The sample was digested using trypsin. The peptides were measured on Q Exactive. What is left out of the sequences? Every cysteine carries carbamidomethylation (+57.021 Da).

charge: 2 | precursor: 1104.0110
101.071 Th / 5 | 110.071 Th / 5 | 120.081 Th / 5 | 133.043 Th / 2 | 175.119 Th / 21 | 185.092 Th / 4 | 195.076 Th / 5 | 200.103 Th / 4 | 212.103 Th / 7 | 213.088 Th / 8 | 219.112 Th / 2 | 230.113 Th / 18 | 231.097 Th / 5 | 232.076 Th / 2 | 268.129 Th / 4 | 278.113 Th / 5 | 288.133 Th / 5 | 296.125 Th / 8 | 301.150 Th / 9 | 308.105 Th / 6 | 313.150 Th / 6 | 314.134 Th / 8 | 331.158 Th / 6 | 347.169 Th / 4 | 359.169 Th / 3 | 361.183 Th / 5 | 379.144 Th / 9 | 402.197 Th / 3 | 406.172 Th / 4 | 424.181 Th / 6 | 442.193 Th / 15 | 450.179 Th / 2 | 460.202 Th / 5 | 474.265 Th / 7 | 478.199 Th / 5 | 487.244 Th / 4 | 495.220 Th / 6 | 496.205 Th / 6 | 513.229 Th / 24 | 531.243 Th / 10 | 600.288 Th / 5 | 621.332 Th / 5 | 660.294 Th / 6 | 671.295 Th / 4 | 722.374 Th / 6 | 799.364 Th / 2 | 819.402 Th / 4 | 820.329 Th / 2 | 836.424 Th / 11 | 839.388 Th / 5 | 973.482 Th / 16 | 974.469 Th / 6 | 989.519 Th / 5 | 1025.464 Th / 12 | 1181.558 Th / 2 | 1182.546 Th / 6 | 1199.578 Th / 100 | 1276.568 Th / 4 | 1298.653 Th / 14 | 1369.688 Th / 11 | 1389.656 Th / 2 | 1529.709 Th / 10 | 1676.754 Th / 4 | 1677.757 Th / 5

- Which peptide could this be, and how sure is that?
  * ETTQAFCAVPEHNTFLADR | 99%

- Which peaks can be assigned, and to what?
  101.071 imm(Q)
110.071 imm(H)
120.081 imm(F)
133.043 imm(C(cam))
175.119 y1
200.103 internal QA
212.103 internal TQ-H2O
213.088 b2-H2O
219.112 internal AF
230.113 internal TQ
231.097 b2
232.076 internal CA
301.150 internal TQA
308.105 internal FC
313.150 internal TTQ-H2O
314.134 b3-H2O
331.158 internal TTQ
347.169 internal QAF
361.183 y3
379.144 internal AFC
402.197 internal TTQA
442.193 b4-H2O
450.179 internal AFCA
460.202 b4
474.265 y4
513.229 b5-H2O
531.243 b5
600.288 y10++
621.332 y5
660.294 b6-H2O
722.374 y6
819.402 y7-NH3
820.329 b7-H2O
836.424 y7
973.482 y8
1181.558 y10-H2O
1182.546 y10-NH3
1199.578 y10
1298.653 y11
1369.688 y12
1529.709 y13
1676.754 y14
1677.757 y14 13C